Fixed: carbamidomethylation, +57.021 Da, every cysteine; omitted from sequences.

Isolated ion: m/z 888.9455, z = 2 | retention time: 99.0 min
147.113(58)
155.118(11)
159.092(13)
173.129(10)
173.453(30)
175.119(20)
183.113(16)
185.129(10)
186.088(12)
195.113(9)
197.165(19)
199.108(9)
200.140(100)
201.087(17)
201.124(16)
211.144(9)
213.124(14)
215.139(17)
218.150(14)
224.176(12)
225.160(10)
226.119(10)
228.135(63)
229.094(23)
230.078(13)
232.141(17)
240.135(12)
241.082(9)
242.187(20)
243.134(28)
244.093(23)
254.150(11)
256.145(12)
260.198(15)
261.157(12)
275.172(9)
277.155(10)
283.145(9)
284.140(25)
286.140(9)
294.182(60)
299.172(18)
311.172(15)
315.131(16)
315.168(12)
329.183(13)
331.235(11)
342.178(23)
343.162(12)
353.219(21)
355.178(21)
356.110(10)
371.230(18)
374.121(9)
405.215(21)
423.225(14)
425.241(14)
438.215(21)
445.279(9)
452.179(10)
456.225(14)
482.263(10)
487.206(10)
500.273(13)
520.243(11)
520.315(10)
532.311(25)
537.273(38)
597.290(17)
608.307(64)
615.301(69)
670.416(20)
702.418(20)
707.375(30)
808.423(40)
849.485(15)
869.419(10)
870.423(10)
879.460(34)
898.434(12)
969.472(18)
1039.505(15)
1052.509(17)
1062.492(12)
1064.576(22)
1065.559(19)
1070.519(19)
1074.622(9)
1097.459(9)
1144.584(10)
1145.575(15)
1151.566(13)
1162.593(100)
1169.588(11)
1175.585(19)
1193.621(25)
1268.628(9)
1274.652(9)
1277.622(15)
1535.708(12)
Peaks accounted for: y1 +K at 147.113, y2 +F at 294.182, y3 +E at 423.225, y4 +N at 537.273, y5 +A at 608.307, y6 +V at 707.375, y7 +T at 808.423, y8 +A at 879.460, y10 +PW at 1162.593, y11 +D at 1277.622, y13 +EE at 1535.708, b2 +KL at 242.187, b3 +E at 371.230, b4 +E at 500.273, b5 +D at 615.301, b7 +PW at 898.434, b8 +A at 969.472, b9 +T at 1070.519, b10 +V at 1169.588, y2-NH3 at 277.155, y3-H2O at 405.215, y4-NH3 at 520.243, y10-H2O at 1144.584, y10-NH3 at 1145.575, b2-H2O at 224.176, b2-NH3 at 225.160, b3-H2O at 353.219, b4-H2O at 482.263, b5-H2O at 597.290, b9-H2O at 1052.509, int. TV-CO at 173.129, int. TV-H2O at 183.113, int. AN at 186.088, int. TV at 201.124, int. LE-CO at 215.139, int. LE at 243.134, int. NE at 244.093, int. PW-CO at 256.145, int. PW at 284.140, int. ANE at 315.131, int. PWA at 355.178, int. EED-H2O at 356.110, int. EED at 374.121, int. PWAT at 456.225, int. LEED at 487.206, Imm-W at 159.092
Likeliest peptide: KLEEDPWATVANEFK - very high, 99%
Modified residues: none | Chemical formula: C81H121N19O26 | Theoretical neutral mass: 1775.8730 Da | Backbone bonds with an ion: 12 of 14 | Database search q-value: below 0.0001 | Neutral mass: 1775.876 Da

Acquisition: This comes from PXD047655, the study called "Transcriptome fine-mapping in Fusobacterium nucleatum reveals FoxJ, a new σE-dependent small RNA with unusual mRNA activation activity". The sample derives from Fusobacterium nucleatum subsp. nucleatum ATCC 23726. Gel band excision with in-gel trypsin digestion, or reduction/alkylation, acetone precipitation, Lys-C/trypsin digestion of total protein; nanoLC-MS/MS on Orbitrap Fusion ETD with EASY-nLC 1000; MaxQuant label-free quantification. Sample details: strain: ATCC 23726; material: cells; genome: NZ_CP028109.1. Enzymatic digestion was performed using trypsin. Note that the data were acquired on Orbitrap Fusion with HCD fragmentation.